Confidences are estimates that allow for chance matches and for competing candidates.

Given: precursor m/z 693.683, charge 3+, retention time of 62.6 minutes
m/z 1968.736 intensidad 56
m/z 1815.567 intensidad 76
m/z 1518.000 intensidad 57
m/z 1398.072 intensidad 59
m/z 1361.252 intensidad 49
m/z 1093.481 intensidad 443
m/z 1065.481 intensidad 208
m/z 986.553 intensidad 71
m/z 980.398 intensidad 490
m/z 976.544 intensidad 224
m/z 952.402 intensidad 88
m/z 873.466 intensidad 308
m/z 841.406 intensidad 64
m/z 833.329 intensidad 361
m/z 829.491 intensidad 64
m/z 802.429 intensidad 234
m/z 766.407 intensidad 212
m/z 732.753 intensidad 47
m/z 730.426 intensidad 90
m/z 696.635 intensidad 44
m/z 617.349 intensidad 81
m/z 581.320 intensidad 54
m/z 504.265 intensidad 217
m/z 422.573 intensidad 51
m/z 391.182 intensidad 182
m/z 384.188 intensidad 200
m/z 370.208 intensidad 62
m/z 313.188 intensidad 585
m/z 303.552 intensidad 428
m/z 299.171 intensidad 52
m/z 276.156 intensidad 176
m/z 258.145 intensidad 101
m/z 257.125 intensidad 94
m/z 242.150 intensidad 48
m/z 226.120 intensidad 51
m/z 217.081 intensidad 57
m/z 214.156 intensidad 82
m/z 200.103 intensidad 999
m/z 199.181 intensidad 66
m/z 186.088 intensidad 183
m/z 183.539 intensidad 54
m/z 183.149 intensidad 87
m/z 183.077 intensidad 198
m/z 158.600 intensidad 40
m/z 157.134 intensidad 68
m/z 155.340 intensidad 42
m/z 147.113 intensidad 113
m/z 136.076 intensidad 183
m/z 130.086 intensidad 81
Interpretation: SEN(deam)RSEEFLIAGQLLDEK
Estimated confidence: high
Elemental formula: C89H143N23O34
Monoisotopic mass: 2078.0168 Da
Cleavages seen: 11 of 17
Protein match: Metalloproteinase inhibitor 1 (TIMP1, O02722)
Residues: 99-116
Measured neutral mass: 2078.027 Da
Peak assignments:
mz,ion
130.086,y1-NH3
147.113,y1
217.081,b2
242.150,int IAG
257.125,int AGQ
258.145,y2-H2O
276.156,y2
299.171,int GQL
370.208,int IAGQ
391.182,y3
504.265,y4
617.349,y5
802.429,y7
833.329,b7
873.466,y8
952.402,a8
980.398,b8
986.553,y9
1065.481,a9
1093.481,b9

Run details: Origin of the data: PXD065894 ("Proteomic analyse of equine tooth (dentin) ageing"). Sample origin: Equus caballus. Experimental condition: material: dentin. Protease for the digest: trypsin. Note that the instrument was Q Exactive HF.